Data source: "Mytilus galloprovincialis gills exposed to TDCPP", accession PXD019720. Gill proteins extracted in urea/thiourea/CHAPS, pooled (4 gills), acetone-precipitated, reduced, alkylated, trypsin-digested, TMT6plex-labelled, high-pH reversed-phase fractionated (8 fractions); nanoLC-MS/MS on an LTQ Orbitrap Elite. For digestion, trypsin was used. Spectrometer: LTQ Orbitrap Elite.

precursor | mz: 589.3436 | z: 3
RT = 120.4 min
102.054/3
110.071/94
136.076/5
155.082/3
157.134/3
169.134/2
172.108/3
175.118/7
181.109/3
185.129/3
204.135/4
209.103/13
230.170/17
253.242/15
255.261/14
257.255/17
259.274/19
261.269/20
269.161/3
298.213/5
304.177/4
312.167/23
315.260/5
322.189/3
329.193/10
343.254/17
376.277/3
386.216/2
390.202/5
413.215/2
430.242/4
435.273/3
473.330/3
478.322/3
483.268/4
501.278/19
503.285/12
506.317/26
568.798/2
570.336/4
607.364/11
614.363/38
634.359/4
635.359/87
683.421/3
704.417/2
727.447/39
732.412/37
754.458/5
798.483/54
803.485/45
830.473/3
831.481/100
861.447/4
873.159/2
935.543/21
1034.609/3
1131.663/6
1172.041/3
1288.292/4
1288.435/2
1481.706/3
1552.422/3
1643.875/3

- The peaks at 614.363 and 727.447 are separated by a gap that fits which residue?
  With a residue mass of 113.084, leucine or isoleucine (L/I) matches the gap of 113.084.

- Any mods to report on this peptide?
  Yes, modified as follows: a TMT 6/10/11-plex tag on the N-terminus.

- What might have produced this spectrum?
  [TMT6plex]-LYEPVHAIIATPGR
Confidence in the match: confident

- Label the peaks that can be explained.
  [(102.054, "immonium E"), (110.071, "immonium H"), (136.076, "immonium Y"), (155.082, "internal PG"), (157.134, "internal AI-CO"), (175.118, "y1"), (181.109, "internal HA-CO"), (185.129, "internal AI"), (209.103, "internal HA"), (230.170, "cleaved tag"), (298.213, "internal AII"), (312.167, "y3-NH3"), (315.260, "a1"), (322.189, "internal HAI"), (329.193, "y3"), (343.254, "b1"), (413.215, "y4-NH3"), (430.242, "y4"), (435.273, "internal HAII"), (478.322, "a2"), (483.268, "y5-H2O"), (501.278, "y5"), (506.317, "b2"), (607.364, "a3"), (614.363, "y6"), (635.359, "b3"), (704.417, "a4"), (727.447, "y7"), (732.412, "b4"), (798.483, "y8"), (803.485, "a5"), (831.481, "b5"), (935.543, "y9"), (1034.609, "y10"), (1131.663, "y11")]